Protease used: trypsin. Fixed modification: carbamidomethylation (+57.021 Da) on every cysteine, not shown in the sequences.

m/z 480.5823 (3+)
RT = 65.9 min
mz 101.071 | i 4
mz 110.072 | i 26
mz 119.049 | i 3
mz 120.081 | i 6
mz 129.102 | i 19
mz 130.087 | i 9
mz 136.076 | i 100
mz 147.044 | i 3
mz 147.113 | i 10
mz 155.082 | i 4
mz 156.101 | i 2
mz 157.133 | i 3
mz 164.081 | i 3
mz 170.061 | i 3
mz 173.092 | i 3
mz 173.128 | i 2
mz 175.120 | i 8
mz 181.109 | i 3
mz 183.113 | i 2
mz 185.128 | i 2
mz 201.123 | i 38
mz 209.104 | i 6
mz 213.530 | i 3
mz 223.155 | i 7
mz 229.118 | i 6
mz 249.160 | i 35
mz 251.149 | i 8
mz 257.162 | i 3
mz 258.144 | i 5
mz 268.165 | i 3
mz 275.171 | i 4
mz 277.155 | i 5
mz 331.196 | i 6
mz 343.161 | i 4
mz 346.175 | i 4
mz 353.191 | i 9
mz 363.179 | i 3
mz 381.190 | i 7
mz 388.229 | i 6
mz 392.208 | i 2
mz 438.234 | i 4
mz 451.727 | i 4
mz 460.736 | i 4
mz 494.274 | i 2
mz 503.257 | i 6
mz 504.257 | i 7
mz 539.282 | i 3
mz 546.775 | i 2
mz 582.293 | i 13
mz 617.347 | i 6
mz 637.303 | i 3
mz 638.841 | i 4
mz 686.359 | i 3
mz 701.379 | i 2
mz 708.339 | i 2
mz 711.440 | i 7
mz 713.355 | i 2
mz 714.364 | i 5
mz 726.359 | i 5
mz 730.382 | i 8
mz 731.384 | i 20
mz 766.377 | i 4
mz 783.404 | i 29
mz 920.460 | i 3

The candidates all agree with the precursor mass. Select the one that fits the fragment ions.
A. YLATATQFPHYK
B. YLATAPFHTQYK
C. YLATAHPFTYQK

Choice C (YLATAHPFTYQK).

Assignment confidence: firm, 99%
Peaks accounted for: Q immonium = 101.07; H immonium = 110.07; F immonium = 120.08; y1-H2O = 129.10; y1-NH3 = 130.09; Y immonium = 136.08; y1 = 147.11; internal AT-H2O = 155.08; internal LA-CO = 157.13; internal AT = 173.09; internal AH-CO = 181.11; internal LA = 185.13; internal AH = 209.10; a2 = 249.16; y2-H2O = 257.16; y2-NH3 = 258.14; y2 = 275.17; b2 = 277.16; internal PFT = 346.18; internal ATAH = 381.19; y6++ = 392.21; y3 = 438.23; y7-H2O++ = 451.73; y7++ = 460.74; y4 = 539.28; y9++ = 546.78; y10++ = 582.29; y11++ = 638.84; y5 = 686.36; y6-NH3 = 766.38; y6 = 783.40; y7 = 920.46